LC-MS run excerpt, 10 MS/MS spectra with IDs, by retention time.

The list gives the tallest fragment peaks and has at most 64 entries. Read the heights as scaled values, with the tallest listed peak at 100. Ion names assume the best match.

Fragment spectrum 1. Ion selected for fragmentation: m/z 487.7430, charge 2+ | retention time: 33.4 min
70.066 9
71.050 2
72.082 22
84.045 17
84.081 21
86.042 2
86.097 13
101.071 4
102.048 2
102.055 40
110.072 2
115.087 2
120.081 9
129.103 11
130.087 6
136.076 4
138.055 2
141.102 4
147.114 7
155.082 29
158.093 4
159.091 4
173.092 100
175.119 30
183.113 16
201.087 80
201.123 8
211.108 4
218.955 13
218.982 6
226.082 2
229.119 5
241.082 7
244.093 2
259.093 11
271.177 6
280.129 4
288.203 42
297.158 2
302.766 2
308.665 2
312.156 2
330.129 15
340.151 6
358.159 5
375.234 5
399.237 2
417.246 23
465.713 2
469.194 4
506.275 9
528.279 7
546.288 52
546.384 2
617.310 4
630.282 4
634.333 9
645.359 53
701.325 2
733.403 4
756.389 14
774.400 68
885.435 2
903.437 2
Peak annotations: y1 +R = 175.119, y2 +I = 288.203, y3 +E = 417.246, y4 +E = 546.288, y5 +V = 645.359, y6 +E = 774.400, y7 +E = 903.437, b2 +AE = 201.087, b3 +E = 330.129, y1-17 = 158.093, y2-17 = 271.177, y3-18 = 399.237, y4-18 = 528.279, y6-18 = 756.389, y7-18 = 885.435, a2 = 173.092, int. EV-28 = 201.123, int. EV-18 = 211.108, int. EV = 229.119, int. EE-18 = 241.082, int. EE = 259.093, int. EEV-18 = 340.151, int. EEV = 358.159, imm V = 72.082, imm E-18 = 84.045, imm L/I = 86.097, imm E = 102.055
Proposed sequence: AEEVEEIR, confident, 99%
Backbone bonds with an ion: 7 of 7

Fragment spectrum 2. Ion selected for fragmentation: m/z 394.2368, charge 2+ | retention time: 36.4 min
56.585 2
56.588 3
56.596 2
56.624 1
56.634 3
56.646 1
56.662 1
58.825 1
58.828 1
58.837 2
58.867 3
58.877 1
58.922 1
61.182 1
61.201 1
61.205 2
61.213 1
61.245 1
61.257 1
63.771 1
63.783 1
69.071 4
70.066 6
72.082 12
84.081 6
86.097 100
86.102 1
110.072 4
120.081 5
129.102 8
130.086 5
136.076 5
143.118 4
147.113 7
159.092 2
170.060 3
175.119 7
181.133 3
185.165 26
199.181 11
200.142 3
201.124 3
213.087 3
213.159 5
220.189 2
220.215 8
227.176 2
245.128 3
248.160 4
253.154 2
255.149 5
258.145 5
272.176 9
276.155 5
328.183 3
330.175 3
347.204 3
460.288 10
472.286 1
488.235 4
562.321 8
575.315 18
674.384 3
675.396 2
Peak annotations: y1 +R = 175.119, y3 +TA = 347.204, y4 +I = 460.288, y5 +D = 575.315, y6 +V = 674.384, b2 +IV = 213.159, b3 +D = 328.183, y3-17 = 330.175, a2 = 185.165, imm V = 72.082, imm L/I = 86.097
Proposed sequence: IVDITAR, confident, 99%
Backbone bonds with an ion: 5 of 6

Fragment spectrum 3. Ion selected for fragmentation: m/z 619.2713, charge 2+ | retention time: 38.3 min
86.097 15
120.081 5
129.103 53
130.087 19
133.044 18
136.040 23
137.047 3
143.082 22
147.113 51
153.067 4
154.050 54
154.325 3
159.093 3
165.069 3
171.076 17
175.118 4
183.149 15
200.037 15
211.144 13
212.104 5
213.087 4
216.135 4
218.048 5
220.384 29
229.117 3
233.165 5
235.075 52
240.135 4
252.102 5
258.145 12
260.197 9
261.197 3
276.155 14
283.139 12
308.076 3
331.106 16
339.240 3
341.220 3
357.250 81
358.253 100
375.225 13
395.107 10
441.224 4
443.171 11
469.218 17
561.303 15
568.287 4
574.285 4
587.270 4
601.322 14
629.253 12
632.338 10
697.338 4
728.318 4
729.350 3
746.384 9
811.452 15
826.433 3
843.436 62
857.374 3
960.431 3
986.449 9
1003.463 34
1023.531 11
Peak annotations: y1 +K = 147.113, y2 +E = 276.155, y3 +V = 375.225, y4 +W = 561.303, y5 +A = 632.338, y6 +N = 746.384, y7 +P = 843.436, y8 +C(cam) = 1003.463, b2 +SM(ox) = 235.075, b3 +C(cam) = 395.107, y1-18 = 129.103, y1-17 = 130.087, y2-18 = 258.145, y6-17 = 729.350, y8-17 = 986.449, b2-64 = 171.076, b3-64 = 331.106, p-64^2 = 587.270, int. PNA = 283.139, int. C(cam)PNA = 443.171, int. PNAW = 469.218, int. PNAWV = 568.287, imm C(cam) = 133.044, imm W = 159.093
Proposed sequence: SM(ox)C(cam)PNAWVEK, confident, 99%
Backbone bonds with an ion: 8 of 9

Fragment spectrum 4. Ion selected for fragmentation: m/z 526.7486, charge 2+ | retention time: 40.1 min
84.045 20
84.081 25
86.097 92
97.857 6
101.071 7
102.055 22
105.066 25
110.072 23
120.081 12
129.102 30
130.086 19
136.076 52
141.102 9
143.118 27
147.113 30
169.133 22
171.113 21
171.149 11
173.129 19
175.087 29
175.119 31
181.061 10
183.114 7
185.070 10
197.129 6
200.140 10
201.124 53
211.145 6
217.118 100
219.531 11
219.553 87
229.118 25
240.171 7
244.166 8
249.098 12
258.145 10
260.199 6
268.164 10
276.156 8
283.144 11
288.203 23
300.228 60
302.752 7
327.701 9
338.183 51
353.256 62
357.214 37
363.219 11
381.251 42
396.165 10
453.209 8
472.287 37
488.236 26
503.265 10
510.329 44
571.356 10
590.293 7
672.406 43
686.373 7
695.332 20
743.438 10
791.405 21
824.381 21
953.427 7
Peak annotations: y1 +R = 175.119, y2 +Y = 338.183, y3 +D = 453.209, y5 +LE = 695.332, y6 +E = 824.381, y7 +E = 953.427, b2 +VE = 229.118, a2 = 201.124, imm E-18 = 84.045, imm L/I = 86.097, imm E = 102.055, imm Y = 136.076
Proposed sequence: VEELEDYR, confident, 99%
Backbone bonds with an ion: 6 of 7

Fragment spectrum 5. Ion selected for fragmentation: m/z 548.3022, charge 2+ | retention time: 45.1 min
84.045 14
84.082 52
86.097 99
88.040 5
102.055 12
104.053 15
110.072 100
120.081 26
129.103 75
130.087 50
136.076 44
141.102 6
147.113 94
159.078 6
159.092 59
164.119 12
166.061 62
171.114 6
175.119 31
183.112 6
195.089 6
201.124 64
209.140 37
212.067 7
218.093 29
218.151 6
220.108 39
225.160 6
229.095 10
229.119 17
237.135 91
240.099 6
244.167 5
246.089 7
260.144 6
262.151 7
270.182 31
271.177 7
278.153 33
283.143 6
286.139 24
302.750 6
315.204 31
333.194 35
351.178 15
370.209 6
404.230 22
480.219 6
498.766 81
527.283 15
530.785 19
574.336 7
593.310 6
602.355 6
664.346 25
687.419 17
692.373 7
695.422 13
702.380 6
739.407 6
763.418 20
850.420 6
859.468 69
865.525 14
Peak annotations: y1 +K = 147.113, y2 +W = 333.194, y3 +A = 404.230, y5 +GL = 574.336, y6 +L = 687.419, y8 +GD = 859.468, y9^2 +H = 498.766, b2 +VH = 237.135, b7 = 692.373, b8 +A = 763.418, y1-18 = 129.103, y1-17 = 130.087, a2 = 209.140, int. LG = 171.114, int. HG = 195.089, int. DL-28 = 201.124, int. DL = 229.119, int. GDL = 286.139, imm K-17 = 84.082, imm L/I = 86.097, imm D = 88.040, imm H = 110.072, imm W = 159.092
Proposed sequence: VHGDLGLAWK, confident, 99%
Backbone bonds with an ion: 7 of 9

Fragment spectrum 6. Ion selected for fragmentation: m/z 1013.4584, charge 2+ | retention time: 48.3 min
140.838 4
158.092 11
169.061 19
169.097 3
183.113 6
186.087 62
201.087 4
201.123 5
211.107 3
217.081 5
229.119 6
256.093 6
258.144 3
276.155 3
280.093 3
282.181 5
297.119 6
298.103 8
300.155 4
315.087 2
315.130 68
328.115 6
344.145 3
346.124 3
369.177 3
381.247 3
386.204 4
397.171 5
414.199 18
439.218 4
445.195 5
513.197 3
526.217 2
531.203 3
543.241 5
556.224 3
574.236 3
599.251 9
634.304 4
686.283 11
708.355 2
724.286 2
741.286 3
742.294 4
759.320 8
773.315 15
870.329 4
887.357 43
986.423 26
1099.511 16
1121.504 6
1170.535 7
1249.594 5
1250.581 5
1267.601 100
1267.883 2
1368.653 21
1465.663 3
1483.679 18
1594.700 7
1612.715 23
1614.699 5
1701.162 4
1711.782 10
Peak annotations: y2 +EK = 276.155, y3 +Y = 439.218, y4 +C(cam) = 599.251, y5 +S = 686.283, y6 +S = 773.315, y7 +N = 887.357, y8 +V = 986.423, y9 +L = 1099.511, y11 +PA = 1267.601, y11^2 = 634.304, y12 +T = 1368.653, y13 +D = 1483.679, y14 +E = 1612.715, y15 +V = 1711.782, b2 +NA = 186.087, b3 +E = 315.130, b4 +V = 414.199, b5 +E = 543.241, b7 +DT = 759.320, y2-18 = 258.144, y7-17 = 870.329, y11-18 = 1249.594, y11-17 = 1250.581, y13-18 = 1465.663, y14-18 = 1594.700, b2-17 = 169.061, b3-18 = 297.119, b3-17 = 298.103, b4-17 = 397.171, b5-17 = 526.217, b7-17 = 742.294, a2 = 158.092, a4 = 386.204, int. PA = 169.097, int. AE = 201.087, int. EV-28 = 201.123, int. EV-18 = 211.107, int. DT = 217.081, int. EV = 229.119, int. PAL = 282.181, int. AEV = 300.155, int. EDT-18 = 328.115, int. VED = 344.145, int. EDT = 346.124, int. PALV = 381.247, int. VEDT = 445.195
Proposed sequence: NAEVEDTPALVNSSC(cam)YEK, confident, 99%
Backbone bonds with an ion: 14 of 17

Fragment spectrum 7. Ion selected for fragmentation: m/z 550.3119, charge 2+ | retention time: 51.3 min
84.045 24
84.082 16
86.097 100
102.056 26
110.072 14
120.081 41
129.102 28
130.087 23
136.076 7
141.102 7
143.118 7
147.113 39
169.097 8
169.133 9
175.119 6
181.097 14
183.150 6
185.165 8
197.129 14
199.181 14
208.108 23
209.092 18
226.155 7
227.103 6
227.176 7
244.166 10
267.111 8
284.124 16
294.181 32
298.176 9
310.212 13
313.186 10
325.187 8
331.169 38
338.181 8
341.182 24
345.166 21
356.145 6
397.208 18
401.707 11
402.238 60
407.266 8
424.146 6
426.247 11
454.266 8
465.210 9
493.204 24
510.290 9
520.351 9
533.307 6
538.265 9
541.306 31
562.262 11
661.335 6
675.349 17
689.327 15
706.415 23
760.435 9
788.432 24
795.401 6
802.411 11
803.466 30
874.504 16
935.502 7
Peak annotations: y1 +K = 147.113, y2 +F = 294.181, y3 +L = 407.266, y4 +L = 520.351, y6 +GE = 706.415, y7 +P = 803.466, y7^2 = 402.238, y8 +A = 874.504, y1-18 = 129.102, y1-17 = 130.087, b2-18 = 208.108, b2-17 = 209.092, b6-18 = 562.262, b7-18 = 675.349, b8-18 = 788.432, b9-18 = 935.502, p-18^2 = 541.306, int. PA-28 = 141.102, int. PA = 169.097, int. LL-28 = 199.181, int. LL = 227.176, int. PGE = 284.124, int. PGEL = 397.208, int. PGELL = 510.290, imm E-18 = 84.045, imm K-17 = 84.082, imm L/I = 86.097, imm E = 102.056, imm F = 120.081
Proposed sequence: QPAPGELLFK, confident, 99%
Backbone bonds with an ion: 7 of 9

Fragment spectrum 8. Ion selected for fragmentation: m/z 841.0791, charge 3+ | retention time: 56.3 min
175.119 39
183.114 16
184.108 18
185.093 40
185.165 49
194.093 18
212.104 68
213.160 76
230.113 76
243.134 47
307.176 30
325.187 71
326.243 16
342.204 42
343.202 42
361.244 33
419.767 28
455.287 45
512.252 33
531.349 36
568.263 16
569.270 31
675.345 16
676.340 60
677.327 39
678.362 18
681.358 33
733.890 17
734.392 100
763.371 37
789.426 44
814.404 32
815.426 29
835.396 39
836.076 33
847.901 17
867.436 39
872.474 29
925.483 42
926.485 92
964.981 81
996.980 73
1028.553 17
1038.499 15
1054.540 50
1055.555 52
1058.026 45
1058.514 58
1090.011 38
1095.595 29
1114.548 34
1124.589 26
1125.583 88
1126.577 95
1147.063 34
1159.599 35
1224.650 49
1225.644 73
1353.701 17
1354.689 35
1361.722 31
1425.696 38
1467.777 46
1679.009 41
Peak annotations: y3 +TIK = 361.244, y5 +GL = 531.349, y8 +GHM(ox) = 872.474, y10 +GV = 1028.553, y11 +M = 1159.599, y13 +HE = 1425.696, y18^2 = 996.980, y19^2 +W = 1090.011, b2 +QT = 230.113, b3 +L = 343.202, y11-64 = 1095.595, y18-64^2 = 964.981, b2-18 = 212.104, b3-18 = 325.187, b4-17 = 512.252, b5-17 = 569.270, p-17^3 = 835.396
Proposed sequence: QTLWGLEHMHEMGVGHM(ox)GLTIK, fairly confident, 90%
Backbone bonds with an ion: 9 of 21

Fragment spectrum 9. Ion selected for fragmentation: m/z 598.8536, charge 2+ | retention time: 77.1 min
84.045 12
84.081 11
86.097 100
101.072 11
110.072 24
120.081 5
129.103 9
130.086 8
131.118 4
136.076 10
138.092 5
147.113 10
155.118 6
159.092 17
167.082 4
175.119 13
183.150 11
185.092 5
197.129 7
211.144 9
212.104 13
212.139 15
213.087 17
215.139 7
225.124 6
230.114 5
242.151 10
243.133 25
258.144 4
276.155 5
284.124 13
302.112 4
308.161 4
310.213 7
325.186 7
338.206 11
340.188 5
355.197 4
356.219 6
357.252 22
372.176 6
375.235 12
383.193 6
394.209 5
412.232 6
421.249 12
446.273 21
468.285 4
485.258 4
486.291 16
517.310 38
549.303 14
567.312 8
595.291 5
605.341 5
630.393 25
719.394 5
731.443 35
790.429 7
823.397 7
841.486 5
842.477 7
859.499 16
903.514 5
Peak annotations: y1 +R = 175.119, y3 +SI = 375.235, y4 +A = 446.273, y5 +A = 517.310, y6 +L = 630.393, y7 +T = 731.443, y8 +Q = 859.499, b2 +(pyro)-QL = 225.124, b3 +I = 338.206, b5 +QT = 567.312, y8-18 = 841.486, y8-17 = 842.477, y8-18^2 = 421.249, b5-18 = 549.303, a1 = 84.045, a2 = 197.129, a3 = 310.213, int. QT-18 = 212.104, int. TL = 215.139, int. QT = 230.114, int. IQ = 242.151, imm L/I = 86.097, imm Q = 101.072
Proposed sequence: (pyro)-QLIQTLAASIR, confident, 99%
Backbone bonds with an ion: 8 of 10

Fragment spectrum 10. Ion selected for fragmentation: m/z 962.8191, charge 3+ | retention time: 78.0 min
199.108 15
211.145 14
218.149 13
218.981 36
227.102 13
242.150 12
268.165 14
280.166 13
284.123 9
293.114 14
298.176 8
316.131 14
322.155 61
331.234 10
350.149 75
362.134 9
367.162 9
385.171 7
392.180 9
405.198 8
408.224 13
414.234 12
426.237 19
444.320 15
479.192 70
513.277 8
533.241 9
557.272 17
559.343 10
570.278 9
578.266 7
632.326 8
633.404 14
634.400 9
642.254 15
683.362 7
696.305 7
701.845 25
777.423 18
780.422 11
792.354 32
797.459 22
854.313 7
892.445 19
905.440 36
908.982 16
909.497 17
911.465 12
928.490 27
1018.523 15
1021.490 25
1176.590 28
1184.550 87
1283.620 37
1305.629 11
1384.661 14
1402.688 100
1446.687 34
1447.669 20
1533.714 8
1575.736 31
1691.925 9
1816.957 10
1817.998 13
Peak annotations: y3 +EEK = 405.198, y5 +NL = 632.326, y6 +C(cam) = 792.354, y7 +I = 905.440, y8 +I = 1018.523, y10 +GT = 1176.590, y11 +E = 1305.629, y12 +P = 1402.688, y12^2 = 701.845, y13 +M = 1533.714, b4 = 414.234, b8 = 797.459, b9 +M = 928.490, b3-18 = 268.165, b8-17 = 780.422, b9-17 = 911.465, int. PLS-18 = 280.166, int. PEG = 284.123, int. PLS = 298.176, int. PEGT = 385.171, int. PLSQ = 426.237, int. PLSQM = 557.272
Proposed sequence: ATLQIGNVMPLSQMPEGTIIC(cam)NLEEK, fairly confident, 90%
Backbone bonds with an ion: 12 of 25
Probably co-isolated: YWEYVYEDSMDLIAK [z=2] - y2 = 218.149, y3 = 331.234, b2 = 350.149, y4 = 444.320, b3 = 479.192, y5 = 559.343, b4 = 642.254, y8 = 892.445, y9 = 1021.490, y10 = 1184.550, y11 = 1283.620, y12 = 1446.687

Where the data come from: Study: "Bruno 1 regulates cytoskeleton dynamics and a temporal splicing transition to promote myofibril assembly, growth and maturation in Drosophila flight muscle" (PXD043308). Sample species: Drosophila melanogaster. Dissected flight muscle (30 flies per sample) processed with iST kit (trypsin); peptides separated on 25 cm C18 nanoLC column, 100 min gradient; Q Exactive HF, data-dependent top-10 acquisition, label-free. Sample conditions: material: flight muscle. Proteins were proteolysed with trypsin. MS instrument: Q Exactive HF | fragmentation: HCD.